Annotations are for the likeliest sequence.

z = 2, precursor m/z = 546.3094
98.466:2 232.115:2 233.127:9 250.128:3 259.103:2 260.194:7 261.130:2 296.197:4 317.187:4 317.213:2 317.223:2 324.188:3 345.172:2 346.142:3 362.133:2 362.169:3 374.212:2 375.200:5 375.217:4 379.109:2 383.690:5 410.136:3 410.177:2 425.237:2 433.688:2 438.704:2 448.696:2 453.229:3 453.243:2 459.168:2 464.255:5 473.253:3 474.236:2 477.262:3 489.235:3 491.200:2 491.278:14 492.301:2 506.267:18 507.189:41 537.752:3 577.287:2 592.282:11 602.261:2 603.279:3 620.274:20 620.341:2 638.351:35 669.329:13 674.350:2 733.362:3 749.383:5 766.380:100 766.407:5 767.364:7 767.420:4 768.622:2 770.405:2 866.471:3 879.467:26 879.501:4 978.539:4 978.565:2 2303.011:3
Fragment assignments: 260.194 (y2 +IK) | 375.217 (y3 +D) | 506.267 (y4 +M) | 669.329 (y5 +Y) | 766.380 (y6 +P) | 383.690 (y6 2+) | 879.467 (y7 +L) | 978.539 (y8 +V) | 489.235 (y4-NH3) | 410.136 (internal YMD) | 507.189 (internal PYMD) | 620.274 (internal PYMDI)
Likeliest peptide: LVLPYMDIK 99%
Monoisotopic mass: 1090.6097 Da | Bond coverage: 7 of 8 | From protein: Probable isocitrate dehydrogenase [NADP], mitochondrial (idp1, O14254) | Protein positions: 61-69 | Taxon: Schizosaccharomyces pombe | Order not fixed by the main ion series: I8-K9

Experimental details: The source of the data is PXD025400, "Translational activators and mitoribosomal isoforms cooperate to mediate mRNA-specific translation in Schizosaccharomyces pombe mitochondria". Taxon: Schizosaccharomyces pombe 927. Proteolysis was carried out with trypsin. Acquired on timsTOF Pro.